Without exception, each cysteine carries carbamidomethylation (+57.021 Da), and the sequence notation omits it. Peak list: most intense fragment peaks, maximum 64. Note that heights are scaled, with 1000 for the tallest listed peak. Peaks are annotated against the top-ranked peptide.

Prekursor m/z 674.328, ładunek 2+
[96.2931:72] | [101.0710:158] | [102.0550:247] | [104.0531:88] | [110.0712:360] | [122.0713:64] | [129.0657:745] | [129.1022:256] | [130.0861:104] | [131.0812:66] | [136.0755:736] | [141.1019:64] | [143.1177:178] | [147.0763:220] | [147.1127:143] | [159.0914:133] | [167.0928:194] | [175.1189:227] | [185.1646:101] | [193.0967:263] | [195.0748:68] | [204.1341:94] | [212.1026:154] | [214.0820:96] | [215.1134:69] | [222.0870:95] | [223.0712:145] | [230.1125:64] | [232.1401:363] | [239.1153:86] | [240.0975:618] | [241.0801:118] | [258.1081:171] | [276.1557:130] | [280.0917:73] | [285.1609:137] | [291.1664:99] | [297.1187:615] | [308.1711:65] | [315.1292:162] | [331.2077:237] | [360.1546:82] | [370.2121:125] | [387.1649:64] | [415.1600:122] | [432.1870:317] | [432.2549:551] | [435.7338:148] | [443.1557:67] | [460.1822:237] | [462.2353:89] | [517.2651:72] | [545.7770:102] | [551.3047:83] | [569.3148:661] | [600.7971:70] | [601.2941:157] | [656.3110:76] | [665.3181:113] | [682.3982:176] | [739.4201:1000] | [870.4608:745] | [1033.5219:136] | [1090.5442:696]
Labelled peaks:
y1 +R	175.1189
y2 +G	232.1401
y3 +V	331.2077
y4 +T	432.2549
y5 +H	569.3148
y6 +L	682.3982
y7 +G	739.4201
y7++	370.2121
y8 +M	870.4608
y8++	435.7338
y9 +Y	1033.5219
y9++	517.2651
y10 +G	1090.5442
y10++	545.7770
b2 +EQ	258.1081
b3 +G	315.1292
y2-NH3	215.1134
y5-H2O	551.3047
y11-H2O++	600.7971
y11-NH3++	601.2941
b2-H2O	240.0975
b2-NH3	241.0801
b3-H2O	297.1187
b4-H2O	460.1822
a1	102.0550
a2	230.1125
p-H2O++	665.3181
int(HT)	239.1153
int(GLH)	308.1711
Imm-Q	101.0710
Imm-M	104.0531
Imm-H	110.0712
Imm-Y	136.0755
Rank 1: EQGYMGLHTVGR 99%
Theoretical neutral mass: 1346.6401 Da
Intensity explained: 68%
Bond coverage: 10 of 11
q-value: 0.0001
Protein: Peptidase B (pepB, P58473)
Location: 154-165
Residues whose order the peaks leave open: E1-Q2

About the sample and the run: Organism of origin: Escherichia coli. Protein cleavage by trypsin. Which instrument and fragmentation? Q Exactive and HCD.